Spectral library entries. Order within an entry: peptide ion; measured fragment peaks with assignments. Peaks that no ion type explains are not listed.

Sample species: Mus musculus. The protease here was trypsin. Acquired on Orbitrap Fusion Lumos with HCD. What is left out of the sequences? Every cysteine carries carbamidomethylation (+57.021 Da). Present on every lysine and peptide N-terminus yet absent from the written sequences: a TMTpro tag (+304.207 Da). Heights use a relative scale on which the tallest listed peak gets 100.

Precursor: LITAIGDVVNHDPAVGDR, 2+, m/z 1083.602
x:110.071, abundance:2, annotation:imm. H
x:175.119, abundance:15, annotation:y1
x:305.214, abundance:8, annotation:tag ion
x:390.304, abundance:9, annotation:a1
x:418.299, abundance:28, annotation:b1
x:429.210, abundance:2, annotation:y4-NH3
x:503.388, abundance:2, annotation:a2
x:531.383, abundance:18, annotation:b2
x:596.319, abundance:3, annotation:y6-H2O
x:597.301, abundance:2, annotation:y6-NH3
x:614.326, abundance:100, annotation:y6
x:632.431, abundance:9, annotation:b3
x:675.471, abundance:2, annotation:a4
x:685.458, abundance:4, annotation:b4-H2O
x:703.467, abundance:11, annotation:b4
x:729.355, abundance:3, annotation:y7
x:816.554, abundance:5, annotation:b5
x:988.603, abundance:6, annotation:b7
x:1087.678, abundance:3, annotation:b8
x:1178.597, abundance:4, annotation:y11
x:1186.734, abundance:2, annotation:b9
x:1350.635, abundance:5, annotation:y13
x:1351.648, abundance:6, annotation:y13 13C
x:1552.867, abundance:5, annotation:b12
x:1553.874, abundance:8, annotation:b12 13C
Estimated probability: 0.99

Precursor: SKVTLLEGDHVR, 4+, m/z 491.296
x:102.055, abundance:8, annotation:imm. E
x:110.071, abundance:16, annotation:imm. H
x:175.119, abundance:17, annotation:y1
x:206.127, abundance:8, annotation:y3 2+
x:292.151, abundance:8, annotation:y5 2+
x:305.215, abundance:16, annotation:tag ion
x:347.667, abundance:11, annotation:y6-H2O 2+
x:411.246, abundance:41, annotation:y3
x:412.778, abundance:67, annotation:b2 2+
x:462.312, abundance:43, annotation:b3 2+
x:503.831, abundance:42, annotation:b4-H2O 2+
x:512.836, abundance:100, annotation:b4 2+
x:560.373, abundance:10, annotation:b5-H2O 2+
x:569.378, abundance:58, annotation:b5 2+
x:583.295, abundance:41, annotation:y5
x:625.921, abundance:11, annotation:b6 2+
x:694.327, abundance:10, annotation:y6-H2O
x:712.338, abundance:53, annotation:y6
x:825.422, abundance:29, annotation:y7
Estimated probability: 0.99

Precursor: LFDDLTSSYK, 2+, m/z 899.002
x:136.076, abundance:13, annotation:imm. Y
x:305.215, abundance:46, annotation:tag ion
x:390.304, abundance:32, annotation:a1
x:418.299, abundance:76, annotation:b1
x:451.320, abundance:58, annotation:y1
x:565.368, abundance:20, annotation:b2
x:614.384, abundance:30, annotation:y2
x:680.395, abundance:42, annotation:b3
x:701.416, abundance:27, annotation:y3
x:788.448, abundance:38, annotation:y4
x:795.422, abundance:100, annotation:b4
x:880.511, abundance:6, annotation:a5
x:889.496, abundance:33, annotation:y5
x:908.507, abundance:31, annotation:b5
x:991.545, abundance:9, annotation:b6-H2O
x:1002.582, abundance:26, annotation:y6
x:1009.556, abundance:24, annotation:b6
x:1078.575, abundance:10, annotation:b7-H2O
x:1096.588, abundance:15, annotation:b7
x:1117.608, abundance:21, annotation:y7
x:1165.605, abundance:16, annotation:b8-H2O
x:1183.617, abundance:9, annotation:b8
x:1232.637, abundance:11, annotation:y8
x:1328.669, abundance:9, annotation:b9-H2O
x:1379.704, abundance:15, annotation:y9
Estimated probability: 0.99

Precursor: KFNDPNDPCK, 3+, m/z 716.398
x:305.215, abundance:13, annotation:tag ion
x:369.262, abundance:7, annotation:b1 2+
x:451.320, abundance:26, annotation:y1
x:557.331, abundance:67, annotation:b4 2+
x:611.351, abundance:9, annotation:y2
x:708.404, abundance:100, annotation:y3
x:710.724, abundance:6, annotation:p-NH3 3+
x:720.394, abundance:19, annotation:b7 2+
x:737.517, abundance:7, annotation:b1
x:823.432, abundance:10, annotation:y4
x:1034.528, abundance:38, annotation:y6
x:1113.656, abundance:14, annotation:b4
Estimated probability: 0.99